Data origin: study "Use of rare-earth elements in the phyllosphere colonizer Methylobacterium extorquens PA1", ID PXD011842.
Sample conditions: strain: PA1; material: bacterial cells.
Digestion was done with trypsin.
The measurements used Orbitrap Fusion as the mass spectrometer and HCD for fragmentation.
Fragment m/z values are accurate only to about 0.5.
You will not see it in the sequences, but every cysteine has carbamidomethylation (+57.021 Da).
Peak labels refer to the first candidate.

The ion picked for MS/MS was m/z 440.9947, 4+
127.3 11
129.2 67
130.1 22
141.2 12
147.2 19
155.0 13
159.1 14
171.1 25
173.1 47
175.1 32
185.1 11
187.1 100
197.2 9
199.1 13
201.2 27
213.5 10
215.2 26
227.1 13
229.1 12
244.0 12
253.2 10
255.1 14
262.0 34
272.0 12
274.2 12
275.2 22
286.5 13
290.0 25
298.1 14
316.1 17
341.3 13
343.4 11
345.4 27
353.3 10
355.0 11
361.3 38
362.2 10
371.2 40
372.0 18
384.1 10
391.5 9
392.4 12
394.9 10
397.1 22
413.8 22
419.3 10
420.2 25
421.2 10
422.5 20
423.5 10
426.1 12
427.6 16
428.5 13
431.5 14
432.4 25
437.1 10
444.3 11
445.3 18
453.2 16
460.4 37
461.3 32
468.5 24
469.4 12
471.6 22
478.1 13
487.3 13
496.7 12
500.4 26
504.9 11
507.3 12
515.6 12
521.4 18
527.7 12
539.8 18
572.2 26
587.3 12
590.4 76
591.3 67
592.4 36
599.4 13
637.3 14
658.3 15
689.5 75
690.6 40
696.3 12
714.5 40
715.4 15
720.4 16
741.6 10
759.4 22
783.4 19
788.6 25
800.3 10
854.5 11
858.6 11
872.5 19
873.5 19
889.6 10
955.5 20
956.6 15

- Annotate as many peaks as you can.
  147.2,y1+ +K
461.3,y4+ +SVK
590.4,y5+ +E
689.5,y6+ +V
788.6,y7+ +V
889.6,y8+ +T
215.2,b2+ +TI
371.2,b3+ +R
599.4,b5+ +PM
714.5,b6+ +D
872.5,b8+ +SA
487.3,b9++ +T
129.2,y1-H2O+
444.3,y4-NH3+
197.2,b2-H2O+
187.1,a2+
690.6,y6+ M+1
715.4,b6+ M+1

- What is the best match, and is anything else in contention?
  TIRPMDSATVVESVKK [0.99]

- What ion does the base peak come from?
  The peak at m/z 187.1 is assigned to a2+, which represents the first 2 residues (TI), charge 1+, minus CO.

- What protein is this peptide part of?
  Pyruvate dehydrogenase E1 component subunit beta (BK022_02345, A0A1S1PBL6), residues 394 to 409 (not unique: other genes encoding it, 1).

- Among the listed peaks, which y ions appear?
  y1, y4, y5, y6, y7 and y8.

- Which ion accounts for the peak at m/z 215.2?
  The peak at m/z 215.2 is assigned to b2+, which represents the first 2 residues (TI), charge 1+.